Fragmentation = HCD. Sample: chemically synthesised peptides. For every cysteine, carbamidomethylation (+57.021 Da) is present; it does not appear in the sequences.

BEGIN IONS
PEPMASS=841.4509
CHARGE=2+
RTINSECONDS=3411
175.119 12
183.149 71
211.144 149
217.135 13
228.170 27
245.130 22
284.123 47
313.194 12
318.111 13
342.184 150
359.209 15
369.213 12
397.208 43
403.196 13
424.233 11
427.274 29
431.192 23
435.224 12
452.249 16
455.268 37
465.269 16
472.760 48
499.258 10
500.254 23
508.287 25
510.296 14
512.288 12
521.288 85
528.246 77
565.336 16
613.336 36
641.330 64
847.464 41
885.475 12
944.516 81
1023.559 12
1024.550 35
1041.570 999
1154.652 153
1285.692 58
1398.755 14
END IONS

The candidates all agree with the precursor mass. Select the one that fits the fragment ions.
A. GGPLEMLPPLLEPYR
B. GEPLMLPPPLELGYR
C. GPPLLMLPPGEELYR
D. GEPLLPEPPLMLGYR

(B)
Matched fragment ions of the b and y series: 1 for A, 14 for B, 1 for C and 7 for D.

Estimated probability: 99%
Matched peaks: 1041.570 y9; 1154.652 y10; 342.184 int(PLM); 211.144 int(PL); 521.288 y9(2+); 944.516 y8; 528.246 b5; 183.149 int(PL-CO); 641.330 b6; 1285.692 y11; 472.760 y8(2+); 284.123 b3; 397.208 b4; 847.464 y7; 455.268 int(PLML); 613.336 a6; 1024.550 y9-NH3; 508.287 y4; 500.254 a5; 245.130 int(LM); 217.135 int(LM-CO); 175.119 y1; 1023.559 y9-H2O; 512.288 y9-H2O(2+); 369.213 a4; 424.233 y7(2+)